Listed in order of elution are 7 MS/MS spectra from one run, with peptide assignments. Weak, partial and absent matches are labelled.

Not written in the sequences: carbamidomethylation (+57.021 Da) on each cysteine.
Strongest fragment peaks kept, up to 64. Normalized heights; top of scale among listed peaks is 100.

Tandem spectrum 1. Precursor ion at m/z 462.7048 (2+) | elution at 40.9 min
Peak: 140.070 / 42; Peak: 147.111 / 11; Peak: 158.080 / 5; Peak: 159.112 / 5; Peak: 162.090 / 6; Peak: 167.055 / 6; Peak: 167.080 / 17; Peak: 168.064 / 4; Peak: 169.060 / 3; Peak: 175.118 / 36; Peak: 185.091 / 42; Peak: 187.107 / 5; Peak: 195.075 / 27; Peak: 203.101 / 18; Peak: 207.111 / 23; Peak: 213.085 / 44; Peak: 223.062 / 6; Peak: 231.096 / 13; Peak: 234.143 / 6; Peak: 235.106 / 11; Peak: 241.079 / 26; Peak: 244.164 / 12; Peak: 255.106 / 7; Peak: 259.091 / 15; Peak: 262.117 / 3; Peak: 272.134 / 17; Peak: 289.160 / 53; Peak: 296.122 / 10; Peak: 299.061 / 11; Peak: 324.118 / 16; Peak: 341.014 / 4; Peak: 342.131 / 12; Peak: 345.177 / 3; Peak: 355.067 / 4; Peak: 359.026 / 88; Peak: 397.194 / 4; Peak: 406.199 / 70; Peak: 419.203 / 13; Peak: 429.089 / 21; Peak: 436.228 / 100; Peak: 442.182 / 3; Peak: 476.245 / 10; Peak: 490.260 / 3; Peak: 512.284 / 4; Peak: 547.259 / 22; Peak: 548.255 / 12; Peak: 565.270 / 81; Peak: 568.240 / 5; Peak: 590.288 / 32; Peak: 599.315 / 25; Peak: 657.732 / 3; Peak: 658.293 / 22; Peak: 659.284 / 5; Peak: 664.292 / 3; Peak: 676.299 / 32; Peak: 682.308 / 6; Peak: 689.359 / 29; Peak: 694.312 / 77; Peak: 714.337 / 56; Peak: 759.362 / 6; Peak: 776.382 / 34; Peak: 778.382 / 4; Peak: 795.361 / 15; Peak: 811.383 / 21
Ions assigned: [(175.118, "y1"), (289.160, "y2"), (436.228, "y3"), (565.270, "y4"), (694.312, "y5"), (795.361, "y6"), (231.096, "b2"), (272.134, "y2-NH3"), (419.203, "y3-NH3"), (547.259, "y4-H2O"), (676.299, "y5-H2O"), (213.085, "b2-H2O"), (342.131, "b3-H2O"), (203.101, "a2"), (241.079, "int(EE-H2O)"), (259.091, "int(EE)"), (262.117, "int(FN)")]
Rank 1: ETEEFNR (prob. 99%)

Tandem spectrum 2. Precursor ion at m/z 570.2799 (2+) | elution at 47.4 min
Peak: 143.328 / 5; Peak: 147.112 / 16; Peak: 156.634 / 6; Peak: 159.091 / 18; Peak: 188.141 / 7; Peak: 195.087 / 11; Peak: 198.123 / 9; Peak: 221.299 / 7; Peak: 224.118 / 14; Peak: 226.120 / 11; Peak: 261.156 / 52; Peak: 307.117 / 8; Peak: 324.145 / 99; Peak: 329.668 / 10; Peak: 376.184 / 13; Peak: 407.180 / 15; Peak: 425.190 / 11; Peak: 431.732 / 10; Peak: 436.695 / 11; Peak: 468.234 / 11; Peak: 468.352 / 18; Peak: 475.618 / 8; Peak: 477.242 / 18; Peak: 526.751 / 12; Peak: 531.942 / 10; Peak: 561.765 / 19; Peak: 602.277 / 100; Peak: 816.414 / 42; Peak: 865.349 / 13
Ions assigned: [(147.112, "y1"), (261.156, "y2"), (376.184, "y3"), (602.277, "y5"), (816.414, "y7"), (477.242, "y8 2+"), (324.145, "b2"), (425.190, "b3"), (468.234, "y8-H2O 2+"), (407.180, "b3-H2O"), (561.765, "p-NH3 2+"), (159.091, "immonium W")]
Rank 1: WHTIPEDNK (prob. 99%)

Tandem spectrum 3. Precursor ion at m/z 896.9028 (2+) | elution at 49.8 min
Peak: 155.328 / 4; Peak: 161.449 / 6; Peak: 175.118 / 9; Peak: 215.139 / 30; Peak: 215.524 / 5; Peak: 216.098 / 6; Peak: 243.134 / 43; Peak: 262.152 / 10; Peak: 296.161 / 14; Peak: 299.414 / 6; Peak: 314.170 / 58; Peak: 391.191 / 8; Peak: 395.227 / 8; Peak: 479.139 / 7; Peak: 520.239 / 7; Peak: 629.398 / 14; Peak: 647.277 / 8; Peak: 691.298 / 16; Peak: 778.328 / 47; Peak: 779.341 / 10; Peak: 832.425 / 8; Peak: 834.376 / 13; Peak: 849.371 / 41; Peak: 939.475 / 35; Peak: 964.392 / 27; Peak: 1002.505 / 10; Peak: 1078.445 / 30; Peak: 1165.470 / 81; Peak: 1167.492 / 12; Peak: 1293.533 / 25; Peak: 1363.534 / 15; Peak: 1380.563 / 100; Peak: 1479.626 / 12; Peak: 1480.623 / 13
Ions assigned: [(175.118, "y1"), (262.152, "y2"), (391.191, "y3"), (520.239, "y4"), (691.298, "y6"), (778.328, "y7"), (849.371, "y8"), (964.392, "y9"), (1078.445, "y10"), (1165.470, "y11"), (1293.533, "y12"), (647.277, "y12 2+"), (1380.563, "y13"), (1479.626, "y14"), (243.134, "b2"), (314.170, "b3"), (1363.534, "y13-NH3"), (296.161, "b3-H2O"), (395.227, "b4-H2O"), (215.139, "a2"), (216.098, "int(SQ)"), (1480.623, "y14 13C")]
Rank 1: ELAVSQSNDASGNEESR (prob. 99%)

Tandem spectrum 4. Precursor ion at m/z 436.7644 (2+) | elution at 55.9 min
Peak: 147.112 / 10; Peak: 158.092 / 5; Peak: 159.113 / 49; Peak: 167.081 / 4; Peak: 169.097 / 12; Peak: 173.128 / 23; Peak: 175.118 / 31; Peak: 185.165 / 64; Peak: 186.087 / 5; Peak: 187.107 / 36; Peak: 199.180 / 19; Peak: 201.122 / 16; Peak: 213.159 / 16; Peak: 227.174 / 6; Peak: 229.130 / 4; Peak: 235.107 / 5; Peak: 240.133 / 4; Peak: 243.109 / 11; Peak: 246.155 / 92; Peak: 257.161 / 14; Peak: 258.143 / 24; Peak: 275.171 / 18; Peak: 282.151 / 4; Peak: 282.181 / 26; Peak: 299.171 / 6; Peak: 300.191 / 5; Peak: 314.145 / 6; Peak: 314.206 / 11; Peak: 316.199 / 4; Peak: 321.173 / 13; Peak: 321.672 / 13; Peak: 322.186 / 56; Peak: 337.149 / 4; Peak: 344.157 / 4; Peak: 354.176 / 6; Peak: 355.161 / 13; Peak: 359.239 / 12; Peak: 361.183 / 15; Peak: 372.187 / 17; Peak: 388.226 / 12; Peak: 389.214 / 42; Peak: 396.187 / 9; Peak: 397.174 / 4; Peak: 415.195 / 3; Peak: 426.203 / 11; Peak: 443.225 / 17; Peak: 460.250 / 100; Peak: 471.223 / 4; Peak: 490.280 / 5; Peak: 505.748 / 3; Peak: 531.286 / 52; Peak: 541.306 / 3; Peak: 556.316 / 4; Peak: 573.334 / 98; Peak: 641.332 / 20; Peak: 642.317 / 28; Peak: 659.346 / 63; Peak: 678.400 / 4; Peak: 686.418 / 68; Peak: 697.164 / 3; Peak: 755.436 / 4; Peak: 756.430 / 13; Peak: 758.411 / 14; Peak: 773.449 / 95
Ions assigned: [(147.112, "y1"), (275.171, "y2"), (389.214, "y3"), (460.250, "y4"), (573.334, "y5"), (686.418, "y6"), (773.449, "y7"), (187.107, "b2"), (300.191, "b3"), (257.161, "y2-H2O"), (258.143, "y2-NH3"), (372.187, "y3-NH3"), (443.225, "y4-NH3"), (755.436, "y7-H2O"), (756.430, "y7-NH3"), (169.097, "b2-H2O"), (282.181, "b3-H2O"), (159.113, "a2"), (158.092, "int(AN-CO)"), (173.128, "int(SL-CO)"), (186.087, "int(AN)"), (199.180, "int(LL-CO)"), (201.122, "int(SL)"), (227.174, "int(LL)"), (243.109, "int(NQ)"), (299.171, "int(LAN)"), (314.145, "int(ANQ)"), (314.206, "int(SLL)")]
Rank 1: VSLLANQK (prob. 99%)

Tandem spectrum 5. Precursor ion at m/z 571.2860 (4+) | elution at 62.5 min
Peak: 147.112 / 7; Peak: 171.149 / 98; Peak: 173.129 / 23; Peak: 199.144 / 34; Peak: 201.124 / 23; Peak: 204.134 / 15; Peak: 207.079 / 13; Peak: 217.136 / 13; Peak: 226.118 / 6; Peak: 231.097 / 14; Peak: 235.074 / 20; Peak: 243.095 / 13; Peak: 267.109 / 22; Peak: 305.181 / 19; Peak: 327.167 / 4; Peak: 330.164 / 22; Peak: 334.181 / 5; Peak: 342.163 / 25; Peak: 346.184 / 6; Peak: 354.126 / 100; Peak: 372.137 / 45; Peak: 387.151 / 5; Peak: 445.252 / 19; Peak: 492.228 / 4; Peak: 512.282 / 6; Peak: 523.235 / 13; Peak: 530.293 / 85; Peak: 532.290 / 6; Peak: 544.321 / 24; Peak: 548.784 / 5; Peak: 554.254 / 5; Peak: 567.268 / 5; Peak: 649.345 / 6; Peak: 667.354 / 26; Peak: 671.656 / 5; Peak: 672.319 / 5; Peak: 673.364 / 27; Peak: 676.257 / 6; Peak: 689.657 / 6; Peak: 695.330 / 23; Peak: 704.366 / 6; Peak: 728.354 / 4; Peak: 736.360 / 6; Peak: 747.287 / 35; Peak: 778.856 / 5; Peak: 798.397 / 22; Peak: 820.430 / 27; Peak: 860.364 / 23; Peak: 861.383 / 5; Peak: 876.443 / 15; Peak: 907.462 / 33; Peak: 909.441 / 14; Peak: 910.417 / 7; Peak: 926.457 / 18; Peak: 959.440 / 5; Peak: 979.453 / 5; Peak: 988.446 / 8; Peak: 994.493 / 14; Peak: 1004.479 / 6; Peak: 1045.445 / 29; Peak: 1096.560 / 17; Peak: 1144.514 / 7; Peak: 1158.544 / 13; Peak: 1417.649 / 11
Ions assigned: [(147.112, "y1"), (204.134, "y2"), (305.181, "y3"), (530.293, "y5"), (667.354, "y6"), (334.181, "y6 2+"), (798.397, "y7"), (926.457, "y8"), (1096.560, "y10"), (548.784, "y10 2+"), (671.656, "y18 3+"), (695.330, "y19 3+"), (728.354, "y20 3+"), (199.144, "b2"), (512.282, "y5-H2O"), (649.345, "y6-H2O"), (909.441, "y8-NH3"), (171.149, "a2"), (327.167, "int(PQT)")]
Rank 1: VVASDDRSDIQGLQMHPQTGK (prob. 99%)

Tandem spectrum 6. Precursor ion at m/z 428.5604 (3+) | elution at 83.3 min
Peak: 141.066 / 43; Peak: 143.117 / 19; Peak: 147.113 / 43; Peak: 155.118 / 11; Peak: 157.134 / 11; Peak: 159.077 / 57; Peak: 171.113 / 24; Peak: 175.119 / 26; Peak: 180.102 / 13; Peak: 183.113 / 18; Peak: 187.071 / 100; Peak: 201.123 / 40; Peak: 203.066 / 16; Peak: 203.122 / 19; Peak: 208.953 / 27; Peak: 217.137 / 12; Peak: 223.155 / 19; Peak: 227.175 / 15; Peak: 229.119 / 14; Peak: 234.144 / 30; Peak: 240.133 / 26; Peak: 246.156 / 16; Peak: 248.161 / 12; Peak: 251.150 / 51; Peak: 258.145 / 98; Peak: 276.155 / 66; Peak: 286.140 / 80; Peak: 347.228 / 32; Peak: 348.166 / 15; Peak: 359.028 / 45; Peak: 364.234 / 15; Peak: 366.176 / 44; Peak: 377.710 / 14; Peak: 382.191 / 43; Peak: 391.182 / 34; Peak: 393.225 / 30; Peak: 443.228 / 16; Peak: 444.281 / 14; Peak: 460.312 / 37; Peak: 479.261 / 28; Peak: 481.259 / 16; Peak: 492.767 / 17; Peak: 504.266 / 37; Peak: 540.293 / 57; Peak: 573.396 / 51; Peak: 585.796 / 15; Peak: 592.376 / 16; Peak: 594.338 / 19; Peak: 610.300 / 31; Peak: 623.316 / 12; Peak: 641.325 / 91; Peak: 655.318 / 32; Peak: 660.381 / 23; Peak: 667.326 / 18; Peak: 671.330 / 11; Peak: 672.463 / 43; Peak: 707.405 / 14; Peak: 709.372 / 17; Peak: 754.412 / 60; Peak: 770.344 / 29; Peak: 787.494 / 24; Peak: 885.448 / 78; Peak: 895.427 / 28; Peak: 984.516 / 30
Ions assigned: [(147.113, "y1"), (276.155, "y2"), (391.182, "y3"), (504.266, "y4"), (641.325, "y5"), (754.412, "y6"), (377.710, "y6 2+"), (885.448, "y7"), (443.228, "y7 2+"), (984.516, "y8"), (492.767, "y8 2+"), (585.796, "y10 2+"), (171.113, "b2"), (258.145, "y2-H2O"), (623.316, "y5-H2O"), (143.117, "a2"), (286.140, "int(GEV)"), (364.234, "int(LHI)"), (366.176, "int(HID)"), (382.191, "int(MLH)"), (479.261, "int(LHID)"), (481.259, "int(VMLH)")]
Rank 1: LGEVMLHIDEK (prob. 99%)

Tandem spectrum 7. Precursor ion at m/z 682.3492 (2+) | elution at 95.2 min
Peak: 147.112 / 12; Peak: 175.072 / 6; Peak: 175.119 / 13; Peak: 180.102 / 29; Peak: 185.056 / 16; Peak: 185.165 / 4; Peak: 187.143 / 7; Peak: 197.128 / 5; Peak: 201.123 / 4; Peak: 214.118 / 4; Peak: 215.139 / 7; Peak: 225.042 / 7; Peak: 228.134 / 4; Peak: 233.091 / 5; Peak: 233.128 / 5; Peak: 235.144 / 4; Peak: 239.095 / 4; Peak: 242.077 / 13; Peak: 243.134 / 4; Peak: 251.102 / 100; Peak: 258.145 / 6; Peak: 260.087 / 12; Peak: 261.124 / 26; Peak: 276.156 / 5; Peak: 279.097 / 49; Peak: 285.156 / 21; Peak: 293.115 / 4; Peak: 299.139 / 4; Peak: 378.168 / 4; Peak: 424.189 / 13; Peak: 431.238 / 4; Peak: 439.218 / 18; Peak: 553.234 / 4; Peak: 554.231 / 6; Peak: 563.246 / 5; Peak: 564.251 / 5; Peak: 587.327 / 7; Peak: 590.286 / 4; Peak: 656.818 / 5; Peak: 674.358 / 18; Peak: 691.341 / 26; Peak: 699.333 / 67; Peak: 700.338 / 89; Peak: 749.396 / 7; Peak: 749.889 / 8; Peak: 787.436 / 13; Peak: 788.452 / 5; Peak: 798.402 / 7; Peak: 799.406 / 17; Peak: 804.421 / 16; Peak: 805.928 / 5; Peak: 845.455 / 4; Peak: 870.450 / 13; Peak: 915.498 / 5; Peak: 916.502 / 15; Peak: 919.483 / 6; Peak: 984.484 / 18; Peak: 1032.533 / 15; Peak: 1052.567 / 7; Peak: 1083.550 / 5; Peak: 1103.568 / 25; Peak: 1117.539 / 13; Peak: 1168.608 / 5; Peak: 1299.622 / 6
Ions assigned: [(175.119, "y1"), (590.286, "y6"), (691.341, "y7"), (804.421, "y8"), (1032.533, "y10"), (1103.568, "y11"), (261.124, "b2"), (197.128, "b2-CH4SO"), (233.128, "a2")]
Rank 1: LM(ox)ADLITTAGADR (prob. 45%); or LM(ox)ADLLTTAGADR (prob. 45%)
Probably co-isolated: DYVNAVPYYEK (2+, m/z 680.82): y1 147.112, y2 276.156, b2 279.097, b3 378.168, y3 439.218, b5 563.246, y5 699.333, y6 798.402

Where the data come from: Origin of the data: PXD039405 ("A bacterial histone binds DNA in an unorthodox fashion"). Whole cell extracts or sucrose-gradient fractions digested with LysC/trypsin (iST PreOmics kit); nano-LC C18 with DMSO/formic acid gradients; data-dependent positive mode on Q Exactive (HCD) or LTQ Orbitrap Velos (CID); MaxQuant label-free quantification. The sample: organism: Bdellovibrio bacteriovorus; material: cells; extract: whole cell extract; method: Q Exactive, HCD, 120 min gradient. Protease used: trypsin. Fragmentation = HCD.